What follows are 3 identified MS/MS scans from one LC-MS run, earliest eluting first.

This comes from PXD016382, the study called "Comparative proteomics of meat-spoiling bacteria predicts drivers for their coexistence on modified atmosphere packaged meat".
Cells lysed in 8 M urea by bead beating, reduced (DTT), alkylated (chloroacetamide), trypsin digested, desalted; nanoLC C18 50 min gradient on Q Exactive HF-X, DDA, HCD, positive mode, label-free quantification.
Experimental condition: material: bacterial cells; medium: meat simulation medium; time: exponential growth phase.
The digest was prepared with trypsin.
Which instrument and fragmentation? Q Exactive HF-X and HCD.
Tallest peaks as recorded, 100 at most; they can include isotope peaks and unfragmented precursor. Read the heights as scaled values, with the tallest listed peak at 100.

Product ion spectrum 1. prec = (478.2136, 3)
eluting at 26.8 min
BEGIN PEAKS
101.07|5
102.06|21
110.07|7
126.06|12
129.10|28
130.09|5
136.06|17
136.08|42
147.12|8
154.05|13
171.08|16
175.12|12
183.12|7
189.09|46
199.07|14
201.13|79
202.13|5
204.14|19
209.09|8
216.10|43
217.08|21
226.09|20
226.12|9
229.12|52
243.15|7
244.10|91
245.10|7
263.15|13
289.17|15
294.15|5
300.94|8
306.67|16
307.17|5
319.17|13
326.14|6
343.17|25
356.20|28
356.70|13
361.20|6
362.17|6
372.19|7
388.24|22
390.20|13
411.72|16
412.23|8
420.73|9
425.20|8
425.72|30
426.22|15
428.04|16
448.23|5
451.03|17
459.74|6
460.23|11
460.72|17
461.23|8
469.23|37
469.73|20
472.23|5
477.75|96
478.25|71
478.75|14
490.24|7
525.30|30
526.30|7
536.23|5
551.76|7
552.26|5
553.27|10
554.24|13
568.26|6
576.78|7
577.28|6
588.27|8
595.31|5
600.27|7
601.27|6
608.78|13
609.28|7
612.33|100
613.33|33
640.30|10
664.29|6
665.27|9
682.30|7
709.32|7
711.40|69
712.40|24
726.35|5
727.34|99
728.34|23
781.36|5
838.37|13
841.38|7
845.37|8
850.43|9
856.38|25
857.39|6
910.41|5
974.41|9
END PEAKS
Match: SENKEYQEMM(ox)K
Estimated confidence: probable
Lower-ranked matches: none close
Bonds covered: 9 of 10
Protein: Extracellular electron transfer flavoprotein PplA (pplA, A0AAW9K6Z1)
Peak identities: imm Q at 101.07, imm E at 102.06, y1-H2O at 129.10, y1-NH3 at 130.09, imm Y at 136.08, y1 at 147.12, a2 at 189.09, b2-H2O at 199.07, b2 at 217.08, y2 at 294.15, y3-CH4SO at 361.20, y3 at 425.20, y4-CH4SO at 490.24, y4-H2O at 536.23, y8(2+) at 551.76, y8(2+) 13C at 552.26, y4 at 554.24, y9-CH4SO(2+) at 576.78, y9-CH4SO(2+) 13C at 577.28, b5 at 588.27, y9-NH3(2+) at 600.27, y9(2+) at 608.78, y9(2+) 13C at 609.28, y10-H2O(2+) at 664.29, y5-NH3 at 665.27, y5 at 682.30, y6-CH4SO at 781.36, y6 at 845.37, y7-CH4SO at 910.41, y7 at 974.41

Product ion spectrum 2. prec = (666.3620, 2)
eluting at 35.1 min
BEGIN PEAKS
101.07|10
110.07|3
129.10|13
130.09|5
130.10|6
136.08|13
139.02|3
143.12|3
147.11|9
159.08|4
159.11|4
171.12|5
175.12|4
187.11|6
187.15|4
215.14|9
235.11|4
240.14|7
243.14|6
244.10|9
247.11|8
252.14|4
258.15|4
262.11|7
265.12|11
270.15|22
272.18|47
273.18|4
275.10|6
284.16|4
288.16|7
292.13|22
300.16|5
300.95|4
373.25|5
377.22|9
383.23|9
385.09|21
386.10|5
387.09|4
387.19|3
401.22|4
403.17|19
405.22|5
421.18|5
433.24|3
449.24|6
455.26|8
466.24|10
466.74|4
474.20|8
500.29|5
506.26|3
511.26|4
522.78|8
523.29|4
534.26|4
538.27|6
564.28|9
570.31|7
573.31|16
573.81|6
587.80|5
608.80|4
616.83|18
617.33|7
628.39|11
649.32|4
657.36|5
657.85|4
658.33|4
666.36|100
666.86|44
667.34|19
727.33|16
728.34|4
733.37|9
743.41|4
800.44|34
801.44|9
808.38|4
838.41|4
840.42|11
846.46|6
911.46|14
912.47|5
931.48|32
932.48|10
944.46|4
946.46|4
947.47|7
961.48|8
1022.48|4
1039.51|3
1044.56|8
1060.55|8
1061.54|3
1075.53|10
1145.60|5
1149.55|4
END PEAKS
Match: VSTLMGDKVEPR
Estimated confidence: secure
Lower-ranked matches: none close
Bonds covered: 11 of 11
Peak identities: a2 at 159.11, y1 at 175.12, b2 at 187.11, b3-H2O at 270.15, y2 at 272.18, y2 13C at 273.18, b3 at 288.16, b4-H2O at 383.23, y3 at 401.22, y8(2+) at 466.24, y8(2+) 13C at 466.74, y4 at 500.29, y9(2+) at 522.78, y9(2+) 13C at 523.29, y10(2+) at 573.31, y10(2+) 13C at 573.81, y11(2+) at 616.83, y11(2+) 13C at 617.33, y5 at 628.39, parent-H2O(2+) at 657.36, parent-NH3(2+) at 657.85, parent(2+) at 666.36, y6 at 743.41, y7 at 800.44, y7 13C at 801.44, y8 at 931.48, y8 13C at 932.48, y9 at 1044.56, b10 at 1060.55, y10 at 1145.60
Further peaks fit a co-eluting peptide: EYQALYDSSQK (2+, m/z 666.32): y1 at 147.11, b3 at 421.18, y4 at 449.24, y6 at 727.33, y7 at 840.42, y8 at 911.46

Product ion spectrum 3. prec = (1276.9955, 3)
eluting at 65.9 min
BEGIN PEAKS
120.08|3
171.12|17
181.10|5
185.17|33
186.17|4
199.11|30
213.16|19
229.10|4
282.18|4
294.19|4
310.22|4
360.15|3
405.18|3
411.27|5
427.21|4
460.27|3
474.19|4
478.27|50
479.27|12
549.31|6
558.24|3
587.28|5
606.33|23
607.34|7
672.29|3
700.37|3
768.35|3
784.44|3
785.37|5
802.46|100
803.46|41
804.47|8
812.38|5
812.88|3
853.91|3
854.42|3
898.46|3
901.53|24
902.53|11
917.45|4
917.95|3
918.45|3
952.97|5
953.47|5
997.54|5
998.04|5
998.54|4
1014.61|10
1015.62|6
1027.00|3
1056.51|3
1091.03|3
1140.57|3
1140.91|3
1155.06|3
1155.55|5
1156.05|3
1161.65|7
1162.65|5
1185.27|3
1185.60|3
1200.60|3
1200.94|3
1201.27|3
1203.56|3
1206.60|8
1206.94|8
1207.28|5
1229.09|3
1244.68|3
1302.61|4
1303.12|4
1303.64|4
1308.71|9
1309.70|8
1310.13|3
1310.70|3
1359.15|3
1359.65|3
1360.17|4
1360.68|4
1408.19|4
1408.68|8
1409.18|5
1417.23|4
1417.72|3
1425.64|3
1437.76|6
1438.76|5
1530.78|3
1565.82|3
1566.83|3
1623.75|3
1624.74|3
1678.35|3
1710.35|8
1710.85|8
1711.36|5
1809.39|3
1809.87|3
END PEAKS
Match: VLPTPMMNIINGGSHSDAPIAFQEFM(ox)IVPVGAPSFK
Estimated confidence: secure
Lower-ranked matches: none close
Bonds covered: 16 of 35
Protein: Enolase (eno, A0AAW9JYH5)
Peak identities: imm F at 120.08, PT-CO internal at 171.12, PT-H2O internal at 181.10, a2 at 185.17, a2 13C at 186.17, PT internal at 199.11, b2 at 213.16, PM internal at 229.10, API internal at 282.18, y2 at 294.19, b3 at 310.22, PMM internal at 360.15, FQE internal at 405.18, b4 at 411.27, PTPM internal at 427.21, y4-H2O at 460.27, PMMN internal at 474.19, y4 at 478.27, y4 13C at 479.27, y5 at 549.31, PTPMM internal at 558.24, PMMNI internal at 587.28, y6 at 606.33, y6 13C at 607.34, y8-H2O at 784.44, y8 at 802.46, y8 13C at 803.46, y8 13C2 at 804.47, y9 at 901.53, y9 13C at 902.53, b9 at 997.54, b9 13C at 998.54, y10 at 1014.61, y10 13C at 1015.62, y11 at 1161.65, y11 13C at 1162.65, y12 at 1308.71, y26(2+) at 1360.17, y26(2+) 13C at 1360.68, b26(2+) at 1408.19, b26(2+) 13C at 1408.68, b26(2+) 13C2 at 1409.18, y13 at 1437.76, y13 13C at 1438.76, y14 at 1565.82, y14 13C at 1566.83